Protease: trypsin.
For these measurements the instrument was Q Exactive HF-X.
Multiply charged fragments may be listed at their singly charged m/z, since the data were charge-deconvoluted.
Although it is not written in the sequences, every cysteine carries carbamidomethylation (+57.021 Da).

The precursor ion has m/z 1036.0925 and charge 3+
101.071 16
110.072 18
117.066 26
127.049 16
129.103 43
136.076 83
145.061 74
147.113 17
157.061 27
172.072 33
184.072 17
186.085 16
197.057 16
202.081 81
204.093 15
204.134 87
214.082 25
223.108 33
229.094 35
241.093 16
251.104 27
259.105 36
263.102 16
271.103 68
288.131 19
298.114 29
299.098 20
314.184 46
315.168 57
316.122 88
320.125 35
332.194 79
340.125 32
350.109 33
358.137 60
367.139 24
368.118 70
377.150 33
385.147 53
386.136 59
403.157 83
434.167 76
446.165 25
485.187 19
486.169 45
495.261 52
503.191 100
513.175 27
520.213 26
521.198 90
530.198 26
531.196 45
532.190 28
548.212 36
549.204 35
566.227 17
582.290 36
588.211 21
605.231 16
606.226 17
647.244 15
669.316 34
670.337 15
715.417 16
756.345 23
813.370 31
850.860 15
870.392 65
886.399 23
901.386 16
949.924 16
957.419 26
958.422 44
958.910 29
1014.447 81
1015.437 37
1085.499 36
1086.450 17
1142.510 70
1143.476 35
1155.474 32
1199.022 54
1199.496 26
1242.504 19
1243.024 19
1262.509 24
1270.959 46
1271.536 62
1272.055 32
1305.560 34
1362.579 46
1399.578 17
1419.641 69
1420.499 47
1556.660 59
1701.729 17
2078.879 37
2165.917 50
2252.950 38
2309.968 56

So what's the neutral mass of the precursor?
3105.256 Da, obtained as 3 × (m/z − 1.00728).

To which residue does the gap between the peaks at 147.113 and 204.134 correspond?
That is a gap of 57.021, so it matches glycine (G) (residue mass 57.021).

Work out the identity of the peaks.
101.07 -> Q immonium, 110.07 -> H immonium, 117.07 -> a_2+, 127.05 -> b_2-H2O+, 129.10 -> y_1-H2O+, 136.08 -> Y immonium, 145.06 -> b_2+, 147.11 -> y_1+, 172.07 -> GN internal, 184.07 -> b_3-H2O+, 186.09 -> QG internal, 202.08 -> b_3+, 204.13 -> y_2+, 223.11 -> SY-CO internal, 229.09 -> GGN internal, 241.09 -> GNS-H2O internal, 251.10 -> SY internal, 259.11 -> GNS internal, 288.13 -> a_4+, 298.11 -> b_4-H2O+, 299.10 -> b_4-NH3+, 314.18 -> y_3-H2O+, 315.17 -> y_3-NH3+, 316.12 -> b_4+, 332.19 -> y_3+, 385.15 -> b_5-H2O+, 386.14 -> b_5-NH3+, 403.16 -> b_5+, 495.26 -> y_4+, 548.21 -> b_6-H2O+, 549.20 -> b_6-NH3+, 566.23 -> b_6+, 582.29 -> y_5+, 605.23 -> b_7-H2O+, 606.23 -> b_7-NH3+, 669.32 -> y_6+, 756.35 -> y_7+, 813.37 -> y_8+, 850.86 -> y_19++, 870.39 -> y_9+, 901.39 -> y_20++, 957.42 -> y_10+, 958.42 -> y_21++, 1014.45 -> y_11+, 1085.50 -> y_12+, 1142.51 -> y_13+, 1155.47 -> y_25++, 1199.02 -> y_26++, 1242.50 -> y_27++, 1262.51 -> y_28-NH3++, 1305.56 -> y_14+, 1362.58 -> y_15+, 1419.64 -> y_16+, 1556.66 -> y_17+, 2078.88 -> y_22+, 2165.92 -> y_23+, 2252.95 -> y_24+, 2309.97 -> y_25+

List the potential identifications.
  SGGNSYGSSGSSYNTGSHGGYGAGSGGSSSYQGK - 0.99

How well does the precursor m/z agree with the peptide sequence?
Error -0.4 ppm vs. calculated m/z 1036.0929.

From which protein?
Interleukin enhancer-binding factor 3 (Ilf3, Q9JIL3), residues 818 to 851.

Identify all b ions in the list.
b2, b3, b4, b5 and b6.

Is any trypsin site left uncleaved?
Missed cleavages: none.